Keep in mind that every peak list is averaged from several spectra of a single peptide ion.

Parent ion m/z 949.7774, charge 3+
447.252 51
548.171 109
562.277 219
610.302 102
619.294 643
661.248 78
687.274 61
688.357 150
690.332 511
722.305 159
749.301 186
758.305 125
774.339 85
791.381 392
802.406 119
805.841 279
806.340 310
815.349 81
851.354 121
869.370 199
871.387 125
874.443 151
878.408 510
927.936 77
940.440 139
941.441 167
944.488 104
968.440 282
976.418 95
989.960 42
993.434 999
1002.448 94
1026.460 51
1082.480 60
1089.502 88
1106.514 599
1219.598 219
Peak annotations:
- b4, 447.252
- b5, 562.277
- y12++, 610.302
- y6, 619.294
- y7, 690.332
- b6, 722.305
- y8, 791.381
- b7-H2O, 851.354
- b7, 869.370
- y9, 878.408
- a8, 940.440
- b8, 968.440
- y20++, 989.960
- y10, 993.434
- b10, 1082.480
- y11, 1106.514
- y12, 1219.598
Putative IDs:
#1 LFSVDC(+57.02)FVGGC(+57.02)EGSILLDSTAGNTAEK | 99%
Mods: carbamidomethylation on C6 and carbamidomethylation on C11 | Calculated mass: 2846.3103 Da | Stretches of unproven order: L1-V4, C11-I15, G22-K27

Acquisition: Source organism: Zea mays. Ion dissociation was performed by CID.